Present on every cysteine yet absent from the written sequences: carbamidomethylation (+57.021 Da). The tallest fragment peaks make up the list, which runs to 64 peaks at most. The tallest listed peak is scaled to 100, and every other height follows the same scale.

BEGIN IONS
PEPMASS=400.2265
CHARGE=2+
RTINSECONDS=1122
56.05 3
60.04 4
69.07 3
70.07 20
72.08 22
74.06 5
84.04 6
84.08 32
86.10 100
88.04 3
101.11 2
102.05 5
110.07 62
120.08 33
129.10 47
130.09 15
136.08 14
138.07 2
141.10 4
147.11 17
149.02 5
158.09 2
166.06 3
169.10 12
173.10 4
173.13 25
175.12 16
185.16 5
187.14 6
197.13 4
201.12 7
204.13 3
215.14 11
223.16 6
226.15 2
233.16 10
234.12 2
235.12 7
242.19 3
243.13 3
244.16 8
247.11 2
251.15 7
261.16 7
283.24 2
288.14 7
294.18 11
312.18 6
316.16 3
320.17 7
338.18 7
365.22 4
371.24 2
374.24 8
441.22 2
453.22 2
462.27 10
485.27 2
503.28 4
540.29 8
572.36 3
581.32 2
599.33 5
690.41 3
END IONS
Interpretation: SLHPAFK
Match probability: 99%
Molecular formula: C38H58N10O9; Calculated monoisotopic mass: 798.4388 Da; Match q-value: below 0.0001; Neutral mass: 798.438 Da
Peaks accounted for: 147.11 y1+, 294.18 y2+, 365.22 y3+, 462.27 y4+, 599.33 y5+, 201.12 b2+, 338.18 b3+, 129.10 y1-H2O+, 130.09 y1-NH3+, 320.17 b3-H2O+, 60.04 a1+, 173.13 a2+, 141.10 internal PA-CO, 169.10 internal PA, 223.16 internal LH-CO, 235.12 internal HP, 251.15 internal LH, 316.16 internal PAF, 453.22 internal HPAF, 70.07 imm(P), 84.08 imm(K-NH3), 86.10 imm(L/I), 101.11 imm(K), 110.07 imm(H), 120.08 imm(F)

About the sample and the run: The origin of the sample is Schistosoma mansoni. Recorded for this sample: material: male posterior third (back end); time: adult, 45 days after mouse infection; sex: male. Digestion of the proteins employed trypsin.